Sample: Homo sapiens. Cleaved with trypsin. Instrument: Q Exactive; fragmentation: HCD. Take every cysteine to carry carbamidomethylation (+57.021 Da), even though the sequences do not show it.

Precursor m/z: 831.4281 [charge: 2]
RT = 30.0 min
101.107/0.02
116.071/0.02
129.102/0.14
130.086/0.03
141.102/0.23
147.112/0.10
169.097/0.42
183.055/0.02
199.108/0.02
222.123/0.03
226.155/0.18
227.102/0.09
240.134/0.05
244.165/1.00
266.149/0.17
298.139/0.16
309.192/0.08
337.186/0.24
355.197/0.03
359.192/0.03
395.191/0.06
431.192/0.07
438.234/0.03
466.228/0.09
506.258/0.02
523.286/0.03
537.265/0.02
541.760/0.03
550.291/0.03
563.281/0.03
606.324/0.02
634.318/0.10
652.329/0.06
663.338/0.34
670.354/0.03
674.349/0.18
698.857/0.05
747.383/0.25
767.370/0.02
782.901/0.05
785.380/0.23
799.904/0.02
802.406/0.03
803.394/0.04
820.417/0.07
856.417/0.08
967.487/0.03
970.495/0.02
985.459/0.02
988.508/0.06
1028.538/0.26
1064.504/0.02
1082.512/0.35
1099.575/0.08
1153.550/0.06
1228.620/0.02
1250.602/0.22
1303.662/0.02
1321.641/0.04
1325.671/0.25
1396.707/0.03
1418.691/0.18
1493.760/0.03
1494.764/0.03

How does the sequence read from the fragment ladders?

Neutral mass 1660.842 Da (precursor m/z 831.4281, 2+).

Beginning at water plus a proton (19.018), read the y ions from the C-terminus:
y1 147.112: +128.094 = K
y2 244.165: +97.053 = P
y3 359.192: +115.027 = D
y4 506.258: +147.066 = F
y6 674.349: +168.091 = a gap (could be A + P, in either order)
y7 803.394: +129.045 = E
y9 1028.538: +225.144 = a gap (could be K + P, in either order)
y10 1099.575: +71.037 = A
y11 1228.620: +129.045 = E
y12 1325.671: +97.051 = P
y13 1396.707: +71.036 = A
y14 1493.760: +97.053 = P
MH+ minus the last y ion: 168.09 = a gap (could be A + P, in either order)

b series, N-terminal end first, starting from the mass of a proton (1.007):
b2 169.097: +168.090 = a gap (could be A + P, in either order)
b3 266.149: +97.052 = P
b4 337.186: +71.037 = A
b6 563.281: +226.095 = a gap (could be E + P, in either order)
b7 634.318: +71.037 = A
b ion 988.508: +354.190 = a gap (residues unknown)
b ion 1303.662: +315.154 = a gap (residues unknown)
b ion 1418.691: +115.029 = D
From the last b ion up to MH+ less water: 225.15 = a gap (could be K + P, in either order)

The steps fix (168.090 Da)PAPEA(225.144 Da)E(168.091 Da)FDPK, where a mass stands for residues that they leave open.

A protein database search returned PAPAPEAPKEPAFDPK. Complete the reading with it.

168.090 Da is PA, whose residues add up to 168.090.
225.144 Da is PK, whose residues add up to 225.148.
168.091 Da is PA, whose residues add up to 168.090.
Total: 1660.846 Da calculated, 1660.842 Da from the precursor.

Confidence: 0.99
Assignments:
101.107	immonium K
129.102	y1-H2O
130.086	y1-NH3
141.102	a2
147.112	y1
169.097	b2
199.108	int PE-CO
226.155	y2-H2O
227.102	int PE
240.134	int APA
244.165	y2
266.149	b3
298.139	int APE
309.192	a4
337.186	b4
355.197	int PKE
359.192	y3
395.191	int PAPE
431.192	int PAFD
466.228	int PAPEA
506.258	y4
523.286	int PEAPK
550.291	y10^2+
563.281	b6
606.324	a7
634.318	b7
652.329	int PEAPKE
663.338	y12^2+
670.354	int PKEPAF
674.349	y6
698.857	y13^2+
747.383	y14^2+
782.901	y15^2+
785.380	y7-H2O
803.394	y7
970.495	b10-H2O
988.508	b10
1028.538	y9
1099.575	y10
1228.620	y11
1303.662	b13
1325.671	y12
1396.707	y13
1418.691	b14
1493.760	y14
1494.764	y14 13C